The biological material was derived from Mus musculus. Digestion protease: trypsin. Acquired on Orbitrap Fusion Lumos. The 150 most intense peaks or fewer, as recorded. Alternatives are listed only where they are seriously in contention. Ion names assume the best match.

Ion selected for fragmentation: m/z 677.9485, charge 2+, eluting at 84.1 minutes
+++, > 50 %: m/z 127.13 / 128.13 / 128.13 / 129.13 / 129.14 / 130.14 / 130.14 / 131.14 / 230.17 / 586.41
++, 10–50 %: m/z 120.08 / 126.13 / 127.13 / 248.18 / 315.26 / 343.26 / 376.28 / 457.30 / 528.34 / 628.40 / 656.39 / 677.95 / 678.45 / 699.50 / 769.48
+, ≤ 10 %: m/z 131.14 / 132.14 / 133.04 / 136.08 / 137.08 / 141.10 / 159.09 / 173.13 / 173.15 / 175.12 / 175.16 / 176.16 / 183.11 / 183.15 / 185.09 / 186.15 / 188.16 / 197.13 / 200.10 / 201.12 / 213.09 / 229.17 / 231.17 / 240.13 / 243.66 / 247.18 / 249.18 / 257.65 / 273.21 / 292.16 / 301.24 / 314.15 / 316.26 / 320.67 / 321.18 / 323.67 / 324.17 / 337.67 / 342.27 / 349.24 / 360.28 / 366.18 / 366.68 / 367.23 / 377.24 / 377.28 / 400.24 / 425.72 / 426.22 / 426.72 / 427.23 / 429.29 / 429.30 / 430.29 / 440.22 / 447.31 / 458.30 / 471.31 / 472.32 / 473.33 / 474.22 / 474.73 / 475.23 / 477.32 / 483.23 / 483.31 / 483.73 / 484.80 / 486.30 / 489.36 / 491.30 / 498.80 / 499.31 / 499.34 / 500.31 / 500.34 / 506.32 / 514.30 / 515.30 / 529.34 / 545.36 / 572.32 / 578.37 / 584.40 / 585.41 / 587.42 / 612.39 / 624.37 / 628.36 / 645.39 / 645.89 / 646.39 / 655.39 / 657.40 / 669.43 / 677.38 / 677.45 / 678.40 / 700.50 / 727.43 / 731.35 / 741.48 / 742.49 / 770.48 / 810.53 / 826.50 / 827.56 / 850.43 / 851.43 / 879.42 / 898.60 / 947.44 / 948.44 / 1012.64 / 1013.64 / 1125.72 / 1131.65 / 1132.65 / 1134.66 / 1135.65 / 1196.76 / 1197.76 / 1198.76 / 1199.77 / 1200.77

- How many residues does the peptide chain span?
  Peptide length = 8 residues.

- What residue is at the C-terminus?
  Lysine, i.e. K.

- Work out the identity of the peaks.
  376.28 is y1 | 489.36 is y2 | 586.41 is y3 | 699.50 is y4 | 827.56 is y5 | 898.60 is y6 | 1012.64 is y7 | 343.26 is b1 | 457.30 is b2 | 528.34 is b3 | 656.39 is b4 | 769.48 is b5 | 810.53 is y5-NH3 | 315.26 is a1 | 429.30 is a2 | 500.34 is a3 | 628.40 is a4 | 741.48 is a5 | 669.43 is prec-NH3(2+) | 677.95 is prec(2+) | 314.15 is internal NAQ | 427.23 is internal NAQL | 230.17 is whole tag | 126.13 is reporter ion | 127.13 is reporter ion | 127.13 is reporter ion | 128.13 is reporter ion | 128.13 is reporter ion | 129.13 is reporter ion | 129.14 is reporter ion | 130.14 is reporter ion | 130.14 is reporter ion | 131.14 is reporter ion | 131.14 is reporter ion | 132.14 is reporter ion iso1 | 231.17 is whole tag iso1 | 316.26 is a1 iso1 | 377.28 is y1 iso1 | 458.30 is b2 iso1 | 529.34 is b3 iso1 | 587.42 is y3 iso1 | 657.40 is b4 iso1 | 678.45 is prec(2+) iso1 | 700.50 is y4 iso1 | 742.49 is a5 iso1 | 770.48 is b5 iso1 | 1013.64 is y7 iso1

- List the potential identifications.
  (+229.16)-INAQLPLK(+229.16) - 0.99

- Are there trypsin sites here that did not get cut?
  The peptide contains none.

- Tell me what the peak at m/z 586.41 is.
  m/z 586.41 represents y3, namely the last 3 residues (PLK), charge 1+.

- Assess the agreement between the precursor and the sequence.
  We calculate m/z 677.9448, so the error is +5.5 ppm.